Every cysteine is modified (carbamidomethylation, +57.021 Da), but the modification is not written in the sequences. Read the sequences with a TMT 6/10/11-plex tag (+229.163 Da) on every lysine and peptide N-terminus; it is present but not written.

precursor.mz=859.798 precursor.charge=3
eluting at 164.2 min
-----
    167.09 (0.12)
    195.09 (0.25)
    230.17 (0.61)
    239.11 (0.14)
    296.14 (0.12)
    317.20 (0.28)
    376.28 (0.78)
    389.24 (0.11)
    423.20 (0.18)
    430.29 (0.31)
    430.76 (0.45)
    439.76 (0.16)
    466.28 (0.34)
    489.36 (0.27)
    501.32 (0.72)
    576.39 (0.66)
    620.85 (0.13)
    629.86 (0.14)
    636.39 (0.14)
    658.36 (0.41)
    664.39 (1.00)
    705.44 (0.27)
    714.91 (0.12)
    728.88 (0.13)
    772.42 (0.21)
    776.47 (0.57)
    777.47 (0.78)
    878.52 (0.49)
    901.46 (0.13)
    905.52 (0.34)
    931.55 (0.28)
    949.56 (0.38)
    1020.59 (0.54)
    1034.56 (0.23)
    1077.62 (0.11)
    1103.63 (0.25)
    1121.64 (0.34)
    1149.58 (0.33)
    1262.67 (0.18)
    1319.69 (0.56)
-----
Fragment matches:
- 167.09: internal HG-CO
- 195.09: internal HG
- 230.17: whole tag
- 239.11: internal TH
- 296.14: internal THG
- 317.20: b1+
- 376.28: y1+
- 423.20: internal HGLD
- 430.29: b2+
- 489.36: y2+
- 501.32: b3+
- 576.39: y3+
- 620.85: b10-H2O++
- 629.86: b10++
- 636.39: a4+
- 658.36: b11++
- 664.39: b4+
- 705.44: y4+
- 714.91: b12++
- 728.88: y11++
- 772.42: b13++
- 776.47: y5+
- 777.47: b5+
- 878.52: b6+
- 901.46: b15++
- 905.52: y6+
- 931.55: b7-H2O+
- 949.56: b7+
- 1020.59: b8+
- 1034.56: y7+
- 1103.63: b9-H2O+
- 1121.64: b9+
- 1149.58: y8+
- 1262.67: y9+
- 1319.69: y10+
Possible sequences:
#1 SLAYLTAATHGLDEEAESLK - near certain, 99%
Modifications: only the fixed ones; Theoretical neutral mass: 2576.3739 Da; Matched intensity: 91%; Backbone bonds with an ion: 19 of 19; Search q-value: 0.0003; Source protein: Coatomer subunit alpha (COPA, P53621); Taxon: Homo sapiens; Order not shown by the fragments: none

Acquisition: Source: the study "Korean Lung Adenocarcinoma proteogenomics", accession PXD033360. Derived from Homo sapiens. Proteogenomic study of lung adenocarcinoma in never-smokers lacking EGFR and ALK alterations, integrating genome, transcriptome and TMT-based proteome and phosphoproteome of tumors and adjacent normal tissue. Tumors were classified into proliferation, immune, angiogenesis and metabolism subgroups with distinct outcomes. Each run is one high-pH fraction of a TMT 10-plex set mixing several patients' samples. Conditions of this sample: material: lung tissue; clinical group: never-smoker lung adenocarcinoma without EGFR or ALK alteration; extract: tryptic peptides, high-pH reversed-phase fraction, global proteome; fraction: 20. Cleaved with trypsin. Instrument: Q Exactive, HCD.